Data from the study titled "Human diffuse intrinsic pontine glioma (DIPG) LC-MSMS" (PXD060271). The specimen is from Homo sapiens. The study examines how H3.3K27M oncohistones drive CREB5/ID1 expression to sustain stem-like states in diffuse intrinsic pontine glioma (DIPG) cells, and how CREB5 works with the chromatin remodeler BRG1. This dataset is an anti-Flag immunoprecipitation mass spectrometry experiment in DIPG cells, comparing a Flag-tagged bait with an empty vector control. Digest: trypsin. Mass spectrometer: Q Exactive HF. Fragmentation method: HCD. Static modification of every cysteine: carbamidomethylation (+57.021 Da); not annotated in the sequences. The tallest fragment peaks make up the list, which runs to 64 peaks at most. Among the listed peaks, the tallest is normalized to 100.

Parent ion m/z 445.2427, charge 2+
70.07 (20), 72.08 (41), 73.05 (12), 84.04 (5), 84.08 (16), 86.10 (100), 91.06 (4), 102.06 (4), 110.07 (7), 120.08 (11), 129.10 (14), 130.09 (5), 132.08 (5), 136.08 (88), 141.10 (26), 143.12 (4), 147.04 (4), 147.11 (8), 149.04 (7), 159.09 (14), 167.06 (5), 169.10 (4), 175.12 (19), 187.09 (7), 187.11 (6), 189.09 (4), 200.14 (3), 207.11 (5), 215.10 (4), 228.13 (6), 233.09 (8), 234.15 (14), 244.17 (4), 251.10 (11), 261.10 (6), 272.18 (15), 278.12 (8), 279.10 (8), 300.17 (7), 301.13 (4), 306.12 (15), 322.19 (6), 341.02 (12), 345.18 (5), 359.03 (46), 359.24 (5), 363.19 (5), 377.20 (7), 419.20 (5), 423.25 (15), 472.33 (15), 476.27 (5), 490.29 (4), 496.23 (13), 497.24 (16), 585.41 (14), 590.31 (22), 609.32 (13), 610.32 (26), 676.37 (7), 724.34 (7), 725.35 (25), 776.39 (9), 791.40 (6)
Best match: LWNLESK [confident]
Formula: C41H64N10O12; Bonds covered: 6 of 6; From protein: Striatin (STRN, O43815); Protein positions: 732-738; Organism: Homo sapiens; Observed mass: 888.471 Da
Assignments:
86.10 → immonium L/I
590.31 → y5
84.08 → immonium K-NH3
272.18 → a2
129.10 → y1-H2O
234.15 → y2
159.09 → immonium W
776.39 → y6
147.11 → y1
300.17 → b2
345.18 → y3-H2O
84.04 → immonium E-H2O
130.09 → y1-NH3
363.19 → y3
476.27 → y4
102.06 → immonium E